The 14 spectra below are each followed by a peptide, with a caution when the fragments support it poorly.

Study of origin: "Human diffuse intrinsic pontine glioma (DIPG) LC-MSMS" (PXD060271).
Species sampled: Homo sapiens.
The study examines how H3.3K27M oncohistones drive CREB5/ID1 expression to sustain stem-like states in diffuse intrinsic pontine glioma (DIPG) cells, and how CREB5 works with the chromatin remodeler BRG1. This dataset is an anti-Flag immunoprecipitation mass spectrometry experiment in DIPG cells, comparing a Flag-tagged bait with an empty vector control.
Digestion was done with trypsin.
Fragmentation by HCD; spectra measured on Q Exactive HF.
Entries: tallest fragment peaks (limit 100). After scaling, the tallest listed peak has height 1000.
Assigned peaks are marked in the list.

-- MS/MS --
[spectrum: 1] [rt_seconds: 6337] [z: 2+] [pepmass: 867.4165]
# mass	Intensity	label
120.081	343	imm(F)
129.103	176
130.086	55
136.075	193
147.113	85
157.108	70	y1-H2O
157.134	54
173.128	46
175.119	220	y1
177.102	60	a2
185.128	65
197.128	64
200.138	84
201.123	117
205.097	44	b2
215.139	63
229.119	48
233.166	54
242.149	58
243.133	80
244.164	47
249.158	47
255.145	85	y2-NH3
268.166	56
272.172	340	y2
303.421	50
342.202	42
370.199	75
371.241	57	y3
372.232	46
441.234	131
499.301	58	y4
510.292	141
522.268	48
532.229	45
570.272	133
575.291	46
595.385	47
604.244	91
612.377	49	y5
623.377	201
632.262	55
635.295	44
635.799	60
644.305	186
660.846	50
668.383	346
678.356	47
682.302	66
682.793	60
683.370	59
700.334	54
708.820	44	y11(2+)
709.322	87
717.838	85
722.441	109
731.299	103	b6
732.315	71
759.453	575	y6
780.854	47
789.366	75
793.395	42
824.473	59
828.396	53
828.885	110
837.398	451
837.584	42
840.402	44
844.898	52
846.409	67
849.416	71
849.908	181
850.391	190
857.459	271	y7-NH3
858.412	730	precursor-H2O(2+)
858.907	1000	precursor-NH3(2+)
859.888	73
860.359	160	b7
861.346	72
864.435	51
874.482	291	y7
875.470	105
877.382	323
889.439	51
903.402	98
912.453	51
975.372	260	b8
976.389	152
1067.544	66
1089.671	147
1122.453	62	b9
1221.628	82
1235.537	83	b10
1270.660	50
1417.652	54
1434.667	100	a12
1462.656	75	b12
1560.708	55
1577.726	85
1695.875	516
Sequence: GFLEFVEDFIQVPR plus a calcium ion in place of two protons (+37.947 Da), site not determined - highly likely

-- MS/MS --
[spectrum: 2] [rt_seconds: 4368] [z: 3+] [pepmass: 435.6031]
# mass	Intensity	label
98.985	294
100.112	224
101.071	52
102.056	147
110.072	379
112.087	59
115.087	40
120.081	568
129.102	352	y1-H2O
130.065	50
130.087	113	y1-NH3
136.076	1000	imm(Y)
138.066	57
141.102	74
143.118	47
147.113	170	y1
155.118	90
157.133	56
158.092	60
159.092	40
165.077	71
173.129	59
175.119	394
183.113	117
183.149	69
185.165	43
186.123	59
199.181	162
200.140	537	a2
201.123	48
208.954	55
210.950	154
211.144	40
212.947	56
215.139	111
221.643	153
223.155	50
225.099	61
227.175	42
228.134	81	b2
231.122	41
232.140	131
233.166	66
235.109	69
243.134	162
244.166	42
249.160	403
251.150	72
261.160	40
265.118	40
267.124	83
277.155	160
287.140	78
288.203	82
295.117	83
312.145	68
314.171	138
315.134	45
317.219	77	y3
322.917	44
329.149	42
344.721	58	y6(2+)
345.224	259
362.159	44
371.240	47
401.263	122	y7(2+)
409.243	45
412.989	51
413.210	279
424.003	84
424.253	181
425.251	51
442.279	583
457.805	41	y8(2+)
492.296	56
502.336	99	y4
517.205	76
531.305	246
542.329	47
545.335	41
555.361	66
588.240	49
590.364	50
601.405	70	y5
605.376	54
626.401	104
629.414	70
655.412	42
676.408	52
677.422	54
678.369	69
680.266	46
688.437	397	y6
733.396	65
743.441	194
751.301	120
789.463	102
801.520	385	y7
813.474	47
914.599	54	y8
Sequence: NLYIISVK[Carbamidomethyl]GIK - more likely than not

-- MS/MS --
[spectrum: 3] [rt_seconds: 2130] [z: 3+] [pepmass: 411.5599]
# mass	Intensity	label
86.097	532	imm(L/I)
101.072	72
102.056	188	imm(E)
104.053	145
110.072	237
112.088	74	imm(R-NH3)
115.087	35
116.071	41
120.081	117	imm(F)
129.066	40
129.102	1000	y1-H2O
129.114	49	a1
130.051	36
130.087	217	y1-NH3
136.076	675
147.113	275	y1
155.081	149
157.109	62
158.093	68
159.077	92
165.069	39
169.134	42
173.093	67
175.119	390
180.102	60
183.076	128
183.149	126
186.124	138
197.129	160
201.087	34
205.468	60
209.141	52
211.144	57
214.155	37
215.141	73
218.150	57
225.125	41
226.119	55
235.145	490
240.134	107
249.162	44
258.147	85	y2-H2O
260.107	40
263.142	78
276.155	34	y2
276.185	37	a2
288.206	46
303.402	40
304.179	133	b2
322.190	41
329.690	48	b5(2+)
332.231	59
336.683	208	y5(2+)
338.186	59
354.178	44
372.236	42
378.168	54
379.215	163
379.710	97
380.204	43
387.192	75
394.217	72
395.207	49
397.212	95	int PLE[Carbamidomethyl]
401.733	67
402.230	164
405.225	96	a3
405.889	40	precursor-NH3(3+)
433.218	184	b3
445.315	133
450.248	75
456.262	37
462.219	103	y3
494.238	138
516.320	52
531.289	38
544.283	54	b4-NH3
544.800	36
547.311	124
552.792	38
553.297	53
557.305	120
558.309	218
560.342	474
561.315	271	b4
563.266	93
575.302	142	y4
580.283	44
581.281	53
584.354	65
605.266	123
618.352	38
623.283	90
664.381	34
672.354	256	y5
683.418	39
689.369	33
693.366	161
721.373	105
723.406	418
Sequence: RFEKPLE[Carbamidomethyl]EK - highly likely

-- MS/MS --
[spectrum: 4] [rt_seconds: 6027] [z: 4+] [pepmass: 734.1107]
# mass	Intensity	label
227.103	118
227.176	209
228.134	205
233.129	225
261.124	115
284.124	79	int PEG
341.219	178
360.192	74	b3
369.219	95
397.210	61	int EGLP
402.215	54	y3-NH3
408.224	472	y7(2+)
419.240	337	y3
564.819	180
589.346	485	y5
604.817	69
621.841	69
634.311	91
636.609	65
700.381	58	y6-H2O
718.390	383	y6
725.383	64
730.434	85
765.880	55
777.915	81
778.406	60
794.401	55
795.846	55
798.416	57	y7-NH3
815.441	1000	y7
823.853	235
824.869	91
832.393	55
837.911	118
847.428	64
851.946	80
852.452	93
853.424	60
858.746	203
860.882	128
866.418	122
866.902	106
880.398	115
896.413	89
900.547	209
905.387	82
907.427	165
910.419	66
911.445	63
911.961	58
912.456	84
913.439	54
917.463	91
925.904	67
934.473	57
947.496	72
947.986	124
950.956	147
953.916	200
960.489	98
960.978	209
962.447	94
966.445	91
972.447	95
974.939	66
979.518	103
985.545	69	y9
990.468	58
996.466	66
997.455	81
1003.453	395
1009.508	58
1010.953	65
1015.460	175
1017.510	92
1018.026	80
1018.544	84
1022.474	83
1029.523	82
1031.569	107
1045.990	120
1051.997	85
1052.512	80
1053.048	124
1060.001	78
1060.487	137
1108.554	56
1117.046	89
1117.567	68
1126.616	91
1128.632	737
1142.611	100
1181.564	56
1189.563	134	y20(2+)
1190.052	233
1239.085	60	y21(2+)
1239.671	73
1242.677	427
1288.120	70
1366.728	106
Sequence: VPYPVFESNPEFLYVEGLPEGIPFR with a potassium ion in place of a proton (+37.956 Da); the site is not settled - about even

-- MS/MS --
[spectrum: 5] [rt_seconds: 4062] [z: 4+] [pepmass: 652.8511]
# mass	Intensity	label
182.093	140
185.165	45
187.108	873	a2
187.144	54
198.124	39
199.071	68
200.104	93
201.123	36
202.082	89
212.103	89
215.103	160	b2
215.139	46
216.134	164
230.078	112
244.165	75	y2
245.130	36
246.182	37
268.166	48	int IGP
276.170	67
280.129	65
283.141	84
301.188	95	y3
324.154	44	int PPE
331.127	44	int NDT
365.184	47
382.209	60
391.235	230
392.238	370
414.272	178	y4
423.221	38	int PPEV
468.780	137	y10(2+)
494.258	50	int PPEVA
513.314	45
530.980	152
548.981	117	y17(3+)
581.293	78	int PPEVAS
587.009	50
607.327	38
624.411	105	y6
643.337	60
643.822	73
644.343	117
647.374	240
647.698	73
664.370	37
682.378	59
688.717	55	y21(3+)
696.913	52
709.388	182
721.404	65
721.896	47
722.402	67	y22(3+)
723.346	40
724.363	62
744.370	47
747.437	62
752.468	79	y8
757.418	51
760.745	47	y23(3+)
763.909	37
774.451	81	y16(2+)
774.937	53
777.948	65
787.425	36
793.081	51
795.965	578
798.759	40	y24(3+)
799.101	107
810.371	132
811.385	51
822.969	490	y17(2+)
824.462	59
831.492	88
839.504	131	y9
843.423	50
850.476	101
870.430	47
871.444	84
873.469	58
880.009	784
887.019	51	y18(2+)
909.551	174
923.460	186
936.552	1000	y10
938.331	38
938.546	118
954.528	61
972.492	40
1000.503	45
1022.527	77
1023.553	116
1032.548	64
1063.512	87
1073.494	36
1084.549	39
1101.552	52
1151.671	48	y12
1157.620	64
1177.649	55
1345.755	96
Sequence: DVNDTGSFKPPEVASKPSGAPIIGPK - almost certain

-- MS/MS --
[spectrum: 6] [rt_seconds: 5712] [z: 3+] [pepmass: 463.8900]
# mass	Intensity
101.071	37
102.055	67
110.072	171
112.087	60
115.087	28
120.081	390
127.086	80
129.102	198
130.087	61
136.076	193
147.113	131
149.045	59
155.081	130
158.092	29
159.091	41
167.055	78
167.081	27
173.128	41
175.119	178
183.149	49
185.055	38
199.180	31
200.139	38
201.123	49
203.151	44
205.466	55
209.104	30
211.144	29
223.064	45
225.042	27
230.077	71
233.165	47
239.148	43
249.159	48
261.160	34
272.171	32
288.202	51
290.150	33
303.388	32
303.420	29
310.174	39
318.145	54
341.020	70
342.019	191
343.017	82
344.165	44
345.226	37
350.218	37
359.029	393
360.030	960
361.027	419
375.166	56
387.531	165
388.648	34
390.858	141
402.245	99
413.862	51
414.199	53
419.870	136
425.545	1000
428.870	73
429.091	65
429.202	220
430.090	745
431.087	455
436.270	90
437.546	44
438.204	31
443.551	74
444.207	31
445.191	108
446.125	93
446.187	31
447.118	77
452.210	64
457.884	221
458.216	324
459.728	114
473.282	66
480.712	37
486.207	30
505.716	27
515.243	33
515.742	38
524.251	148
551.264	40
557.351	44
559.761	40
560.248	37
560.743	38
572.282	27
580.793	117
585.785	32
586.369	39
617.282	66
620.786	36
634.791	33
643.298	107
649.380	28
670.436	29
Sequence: unknown

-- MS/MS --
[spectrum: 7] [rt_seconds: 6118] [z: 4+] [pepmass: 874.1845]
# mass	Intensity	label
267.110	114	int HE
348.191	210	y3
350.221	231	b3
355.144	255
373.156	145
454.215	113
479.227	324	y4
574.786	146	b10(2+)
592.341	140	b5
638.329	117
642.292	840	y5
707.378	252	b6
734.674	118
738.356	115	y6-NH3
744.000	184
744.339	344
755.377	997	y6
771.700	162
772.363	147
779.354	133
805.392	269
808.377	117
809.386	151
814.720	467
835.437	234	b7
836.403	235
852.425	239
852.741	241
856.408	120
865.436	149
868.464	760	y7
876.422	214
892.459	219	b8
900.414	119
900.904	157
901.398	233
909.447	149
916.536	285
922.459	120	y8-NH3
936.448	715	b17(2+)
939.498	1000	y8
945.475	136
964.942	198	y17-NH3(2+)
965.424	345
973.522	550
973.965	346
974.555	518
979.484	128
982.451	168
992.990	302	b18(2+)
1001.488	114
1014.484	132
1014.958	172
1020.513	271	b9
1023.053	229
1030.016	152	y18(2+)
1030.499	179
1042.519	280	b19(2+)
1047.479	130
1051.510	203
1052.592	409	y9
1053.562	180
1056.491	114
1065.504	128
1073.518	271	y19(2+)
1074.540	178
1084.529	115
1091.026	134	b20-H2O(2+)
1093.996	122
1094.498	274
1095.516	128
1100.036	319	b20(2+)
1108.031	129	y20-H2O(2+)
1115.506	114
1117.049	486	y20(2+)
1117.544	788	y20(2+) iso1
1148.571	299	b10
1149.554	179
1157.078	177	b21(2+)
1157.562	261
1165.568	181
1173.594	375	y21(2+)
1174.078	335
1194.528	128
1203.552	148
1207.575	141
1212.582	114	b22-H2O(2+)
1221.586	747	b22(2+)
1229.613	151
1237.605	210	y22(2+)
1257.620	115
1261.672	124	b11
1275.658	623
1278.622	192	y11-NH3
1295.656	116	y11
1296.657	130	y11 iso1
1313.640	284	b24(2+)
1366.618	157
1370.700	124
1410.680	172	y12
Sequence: IVHELDQGQQLSSIGVELVDNELAILYMNSK + a calcium ion in place of two protons (+37.947 Da) (site open) - highly likely

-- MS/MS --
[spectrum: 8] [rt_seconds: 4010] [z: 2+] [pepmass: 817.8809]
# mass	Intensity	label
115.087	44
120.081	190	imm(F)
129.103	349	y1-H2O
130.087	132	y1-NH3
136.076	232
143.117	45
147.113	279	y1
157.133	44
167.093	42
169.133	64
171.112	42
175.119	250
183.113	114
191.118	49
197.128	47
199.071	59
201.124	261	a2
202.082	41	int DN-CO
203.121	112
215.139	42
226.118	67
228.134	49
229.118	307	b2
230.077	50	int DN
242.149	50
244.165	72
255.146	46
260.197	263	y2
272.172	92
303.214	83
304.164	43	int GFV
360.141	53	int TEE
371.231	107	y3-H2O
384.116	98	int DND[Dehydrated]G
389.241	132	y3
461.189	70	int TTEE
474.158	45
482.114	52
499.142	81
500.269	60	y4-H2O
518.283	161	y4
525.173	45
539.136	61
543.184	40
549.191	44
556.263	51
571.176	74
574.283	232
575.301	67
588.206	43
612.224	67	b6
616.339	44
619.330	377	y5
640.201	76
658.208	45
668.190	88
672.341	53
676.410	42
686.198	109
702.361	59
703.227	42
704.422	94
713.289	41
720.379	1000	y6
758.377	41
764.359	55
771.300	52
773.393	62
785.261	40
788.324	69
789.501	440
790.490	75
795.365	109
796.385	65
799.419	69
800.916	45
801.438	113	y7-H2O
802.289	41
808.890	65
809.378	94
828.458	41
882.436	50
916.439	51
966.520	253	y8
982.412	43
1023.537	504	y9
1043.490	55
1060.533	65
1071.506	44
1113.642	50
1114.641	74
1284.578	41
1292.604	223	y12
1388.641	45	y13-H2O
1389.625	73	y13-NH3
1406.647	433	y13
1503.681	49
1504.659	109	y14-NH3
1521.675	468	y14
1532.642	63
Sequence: IDND[Dehydrated]GDGFVTTEELK - about even; or IDNDGD[Dehydrated]GFVTTEELK - about even
The doubt is over which residue is modified.

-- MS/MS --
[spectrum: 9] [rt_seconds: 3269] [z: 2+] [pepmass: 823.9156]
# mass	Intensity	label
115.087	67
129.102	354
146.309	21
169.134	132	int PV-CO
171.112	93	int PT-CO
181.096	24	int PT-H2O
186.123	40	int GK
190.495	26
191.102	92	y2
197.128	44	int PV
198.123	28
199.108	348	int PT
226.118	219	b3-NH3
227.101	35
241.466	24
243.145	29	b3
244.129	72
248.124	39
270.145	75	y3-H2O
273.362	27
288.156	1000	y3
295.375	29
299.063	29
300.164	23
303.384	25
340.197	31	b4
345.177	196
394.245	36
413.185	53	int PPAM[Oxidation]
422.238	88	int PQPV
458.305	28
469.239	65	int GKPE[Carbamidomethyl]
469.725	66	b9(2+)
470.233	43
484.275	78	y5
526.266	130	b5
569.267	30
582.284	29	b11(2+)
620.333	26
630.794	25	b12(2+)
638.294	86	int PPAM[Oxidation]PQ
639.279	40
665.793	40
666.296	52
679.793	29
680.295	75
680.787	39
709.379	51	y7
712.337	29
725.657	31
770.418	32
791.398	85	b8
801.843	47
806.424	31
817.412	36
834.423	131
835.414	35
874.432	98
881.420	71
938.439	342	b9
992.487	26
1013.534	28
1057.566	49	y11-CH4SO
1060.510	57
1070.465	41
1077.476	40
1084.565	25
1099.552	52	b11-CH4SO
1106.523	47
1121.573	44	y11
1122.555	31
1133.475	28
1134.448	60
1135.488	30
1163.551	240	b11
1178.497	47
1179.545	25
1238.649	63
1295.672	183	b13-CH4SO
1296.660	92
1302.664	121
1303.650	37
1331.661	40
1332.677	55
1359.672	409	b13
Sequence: GGKPE[Carbamidomethyl]PPAM[Oxidation]PQPVPTA - more likely than not

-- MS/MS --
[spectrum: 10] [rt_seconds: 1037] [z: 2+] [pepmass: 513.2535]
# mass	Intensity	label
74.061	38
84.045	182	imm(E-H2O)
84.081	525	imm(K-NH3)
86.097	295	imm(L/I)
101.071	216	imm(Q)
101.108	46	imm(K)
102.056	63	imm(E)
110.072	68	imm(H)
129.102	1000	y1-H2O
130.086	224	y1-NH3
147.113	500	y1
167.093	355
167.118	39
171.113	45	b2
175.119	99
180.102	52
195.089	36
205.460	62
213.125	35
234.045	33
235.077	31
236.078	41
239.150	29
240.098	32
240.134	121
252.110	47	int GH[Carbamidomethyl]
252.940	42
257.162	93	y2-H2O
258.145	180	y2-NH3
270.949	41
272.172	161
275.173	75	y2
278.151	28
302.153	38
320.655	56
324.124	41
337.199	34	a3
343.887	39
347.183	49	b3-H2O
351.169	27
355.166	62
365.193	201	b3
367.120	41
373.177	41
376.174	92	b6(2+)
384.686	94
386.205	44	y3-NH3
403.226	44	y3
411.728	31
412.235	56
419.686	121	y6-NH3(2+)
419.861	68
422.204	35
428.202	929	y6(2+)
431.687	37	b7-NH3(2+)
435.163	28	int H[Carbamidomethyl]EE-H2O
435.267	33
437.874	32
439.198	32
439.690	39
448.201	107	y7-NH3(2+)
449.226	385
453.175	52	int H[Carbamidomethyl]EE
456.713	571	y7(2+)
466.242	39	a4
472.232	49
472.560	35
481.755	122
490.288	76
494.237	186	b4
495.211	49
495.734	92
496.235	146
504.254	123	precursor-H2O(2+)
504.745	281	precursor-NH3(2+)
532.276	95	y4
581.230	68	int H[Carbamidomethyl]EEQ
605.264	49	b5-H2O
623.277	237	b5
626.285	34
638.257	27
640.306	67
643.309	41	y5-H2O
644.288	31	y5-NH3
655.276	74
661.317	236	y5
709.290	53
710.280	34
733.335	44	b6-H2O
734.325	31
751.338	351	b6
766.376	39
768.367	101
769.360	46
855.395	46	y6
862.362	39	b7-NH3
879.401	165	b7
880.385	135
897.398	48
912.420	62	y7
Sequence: LGH[Carbamidomethyl]EEQQK - highly likely

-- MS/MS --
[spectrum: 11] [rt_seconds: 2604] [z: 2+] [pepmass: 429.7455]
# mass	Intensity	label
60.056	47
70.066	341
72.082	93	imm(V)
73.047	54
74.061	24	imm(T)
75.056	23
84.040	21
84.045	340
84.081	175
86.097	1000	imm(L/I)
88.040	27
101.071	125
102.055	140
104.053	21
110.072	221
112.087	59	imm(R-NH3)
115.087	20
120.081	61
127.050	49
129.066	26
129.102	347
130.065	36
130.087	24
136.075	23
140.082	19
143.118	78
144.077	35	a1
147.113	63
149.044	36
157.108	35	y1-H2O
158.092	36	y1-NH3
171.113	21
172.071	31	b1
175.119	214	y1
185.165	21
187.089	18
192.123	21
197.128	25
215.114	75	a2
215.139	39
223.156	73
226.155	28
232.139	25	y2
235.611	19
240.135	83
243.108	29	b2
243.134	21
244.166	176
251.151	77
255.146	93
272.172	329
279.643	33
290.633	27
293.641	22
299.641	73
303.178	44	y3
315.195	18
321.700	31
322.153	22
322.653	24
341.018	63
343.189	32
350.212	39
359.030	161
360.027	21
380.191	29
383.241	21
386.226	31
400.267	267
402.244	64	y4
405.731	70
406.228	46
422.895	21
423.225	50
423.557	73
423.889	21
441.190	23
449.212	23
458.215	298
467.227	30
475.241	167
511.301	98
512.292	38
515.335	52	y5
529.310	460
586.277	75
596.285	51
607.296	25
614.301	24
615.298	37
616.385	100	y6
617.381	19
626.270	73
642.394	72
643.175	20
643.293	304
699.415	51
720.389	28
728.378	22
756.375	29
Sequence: [Carbamidomethyl]-NATLVAGR - more likely than not

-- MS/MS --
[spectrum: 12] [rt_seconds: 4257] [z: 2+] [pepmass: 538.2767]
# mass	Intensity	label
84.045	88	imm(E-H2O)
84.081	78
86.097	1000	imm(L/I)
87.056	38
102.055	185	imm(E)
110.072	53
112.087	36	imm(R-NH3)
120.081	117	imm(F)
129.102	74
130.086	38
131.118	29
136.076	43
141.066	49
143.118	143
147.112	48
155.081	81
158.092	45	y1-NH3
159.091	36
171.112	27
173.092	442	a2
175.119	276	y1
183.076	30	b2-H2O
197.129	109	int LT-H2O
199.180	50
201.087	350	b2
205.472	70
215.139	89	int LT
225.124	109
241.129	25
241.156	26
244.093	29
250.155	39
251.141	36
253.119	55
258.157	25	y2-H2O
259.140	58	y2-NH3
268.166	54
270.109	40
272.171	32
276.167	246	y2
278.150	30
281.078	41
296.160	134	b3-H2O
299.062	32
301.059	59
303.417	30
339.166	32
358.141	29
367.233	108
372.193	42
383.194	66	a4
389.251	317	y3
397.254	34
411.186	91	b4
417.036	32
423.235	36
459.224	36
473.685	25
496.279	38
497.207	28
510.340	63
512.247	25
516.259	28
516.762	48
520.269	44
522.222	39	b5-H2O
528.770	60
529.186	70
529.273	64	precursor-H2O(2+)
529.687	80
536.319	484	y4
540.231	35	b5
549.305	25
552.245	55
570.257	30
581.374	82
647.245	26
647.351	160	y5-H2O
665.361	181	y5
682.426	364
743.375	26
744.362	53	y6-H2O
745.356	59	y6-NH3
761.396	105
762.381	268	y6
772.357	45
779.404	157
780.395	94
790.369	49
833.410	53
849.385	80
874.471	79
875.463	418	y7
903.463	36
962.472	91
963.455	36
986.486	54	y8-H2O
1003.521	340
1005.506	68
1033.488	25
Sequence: AELN[Ammonia-loss]EFLTR - more likely than not

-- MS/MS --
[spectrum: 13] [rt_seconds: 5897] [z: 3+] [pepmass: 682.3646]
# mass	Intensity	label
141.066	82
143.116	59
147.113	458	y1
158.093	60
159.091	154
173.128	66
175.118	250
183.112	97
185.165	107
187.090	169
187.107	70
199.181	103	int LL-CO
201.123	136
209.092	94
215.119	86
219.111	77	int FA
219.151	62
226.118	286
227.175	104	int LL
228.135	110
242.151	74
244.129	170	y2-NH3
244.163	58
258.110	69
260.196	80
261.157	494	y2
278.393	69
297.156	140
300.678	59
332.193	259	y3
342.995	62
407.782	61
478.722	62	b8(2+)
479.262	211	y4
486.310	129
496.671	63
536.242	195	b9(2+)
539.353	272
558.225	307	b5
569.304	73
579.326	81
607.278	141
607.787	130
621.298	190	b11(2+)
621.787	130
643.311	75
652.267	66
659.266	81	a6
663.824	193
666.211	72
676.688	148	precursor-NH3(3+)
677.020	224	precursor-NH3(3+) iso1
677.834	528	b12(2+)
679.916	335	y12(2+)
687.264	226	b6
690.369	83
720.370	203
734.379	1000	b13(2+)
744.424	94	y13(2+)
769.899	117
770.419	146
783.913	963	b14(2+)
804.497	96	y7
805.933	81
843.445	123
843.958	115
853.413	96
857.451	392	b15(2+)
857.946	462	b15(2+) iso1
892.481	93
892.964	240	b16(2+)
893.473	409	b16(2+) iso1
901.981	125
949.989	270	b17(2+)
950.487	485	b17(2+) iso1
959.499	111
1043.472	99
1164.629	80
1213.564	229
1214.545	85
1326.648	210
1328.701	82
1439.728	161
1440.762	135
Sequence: M[Oxidation]LAED[Dehydrated]ELRDAVLLVFANK - more likely than not; or M[Oxidation]LAE[Dehydrated]DELRDAVLLVFANK - less likely
The doubt is over which residue is modified.

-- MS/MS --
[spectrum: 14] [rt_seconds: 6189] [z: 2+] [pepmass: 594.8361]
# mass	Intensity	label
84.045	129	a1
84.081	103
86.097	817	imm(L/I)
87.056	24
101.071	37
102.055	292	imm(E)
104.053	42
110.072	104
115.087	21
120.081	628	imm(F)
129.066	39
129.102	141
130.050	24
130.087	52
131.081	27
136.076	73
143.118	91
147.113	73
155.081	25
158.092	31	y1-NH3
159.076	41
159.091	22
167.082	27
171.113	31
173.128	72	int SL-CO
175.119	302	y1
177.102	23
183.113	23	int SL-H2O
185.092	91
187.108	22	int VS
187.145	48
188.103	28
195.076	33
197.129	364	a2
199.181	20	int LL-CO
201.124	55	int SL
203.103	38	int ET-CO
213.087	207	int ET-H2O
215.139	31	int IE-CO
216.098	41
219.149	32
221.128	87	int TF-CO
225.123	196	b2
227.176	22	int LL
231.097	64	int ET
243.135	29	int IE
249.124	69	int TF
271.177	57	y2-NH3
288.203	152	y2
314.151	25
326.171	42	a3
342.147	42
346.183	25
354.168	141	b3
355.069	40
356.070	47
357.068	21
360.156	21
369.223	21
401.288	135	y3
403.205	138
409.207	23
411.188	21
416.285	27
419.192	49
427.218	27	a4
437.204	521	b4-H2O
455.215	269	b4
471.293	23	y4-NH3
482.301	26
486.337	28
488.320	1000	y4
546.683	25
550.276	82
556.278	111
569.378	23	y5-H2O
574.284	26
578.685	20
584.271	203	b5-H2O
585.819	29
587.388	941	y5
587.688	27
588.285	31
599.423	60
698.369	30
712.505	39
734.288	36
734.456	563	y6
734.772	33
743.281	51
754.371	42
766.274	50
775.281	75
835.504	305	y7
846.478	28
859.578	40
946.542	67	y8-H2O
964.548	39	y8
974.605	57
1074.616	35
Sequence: E[Dehydrated]IETFVSLLR - about even; or EIE[Dehydrated]TFVSLLR - about even
The doubt is over which residue is modified.